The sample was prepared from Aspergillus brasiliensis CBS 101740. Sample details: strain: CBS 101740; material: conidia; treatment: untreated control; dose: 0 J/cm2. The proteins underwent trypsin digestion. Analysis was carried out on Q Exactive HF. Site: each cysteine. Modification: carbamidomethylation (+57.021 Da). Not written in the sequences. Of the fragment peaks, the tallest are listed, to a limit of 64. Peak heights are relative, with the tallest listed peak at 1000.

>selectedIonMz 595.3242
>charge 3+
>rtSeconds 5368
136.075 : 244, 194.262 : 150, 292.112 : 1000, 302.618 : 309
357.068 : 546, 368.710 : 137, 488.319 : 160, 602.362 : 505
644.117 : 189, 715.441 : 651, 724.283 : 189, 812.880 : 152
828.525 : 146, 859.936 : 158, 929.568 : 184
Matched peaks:
y4+: 488.32
y5+: 602.36
y6+: 715.44
y7+: 828.53
y8+: 929.57
b6-H2O+: 724.28
Y immonium: 136.08
Peptide: QTYYDALTLINSLLR [0.90]
Precursor mass error: -0.5 ppm | Explained intensity: 44% | From protein: DM2 domain-containing protein (ASPBRDRAFT_155725, A0A1L9UG55) | Order not shown by the fragments: Q1-L7, S12-R15